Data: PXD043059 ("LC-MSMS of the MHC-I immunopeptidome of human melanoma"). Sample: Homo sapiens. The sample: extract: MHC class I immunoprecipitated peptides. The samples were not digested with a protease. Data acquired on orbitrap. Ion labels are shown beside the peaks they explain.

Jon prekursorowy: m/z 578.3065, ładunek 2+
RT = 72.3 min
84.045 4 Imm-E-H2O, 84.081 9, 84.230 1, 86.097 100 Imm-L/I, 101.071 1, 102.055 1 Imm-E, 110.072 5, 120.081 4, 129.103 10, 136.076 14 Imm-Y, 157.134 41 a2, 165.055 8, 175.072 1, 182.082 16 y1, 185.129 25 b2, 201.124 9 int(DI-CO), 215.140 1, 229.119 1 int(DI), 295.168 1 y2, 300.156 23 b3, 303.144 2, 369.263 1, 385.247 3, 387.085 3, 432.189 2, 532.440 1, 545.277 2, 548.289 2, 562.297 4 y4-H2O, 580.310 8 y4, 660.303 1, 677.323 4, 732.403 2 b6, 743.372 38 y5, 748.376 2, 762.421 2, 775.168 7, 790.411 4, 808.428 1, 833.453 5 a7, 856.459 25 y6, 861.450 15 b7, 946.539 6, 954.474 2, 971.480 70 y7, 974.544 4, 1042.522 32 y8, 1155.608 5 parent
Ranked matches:
1) LADIYRELY, high
Modified residues: none
Calculated mass: 1154.5972 Da
Precursor mass error: +1.1 ppm
Intensity explained: 83%
Organism: Homo sapiens
Precursor neutral mass: 1154.598 Da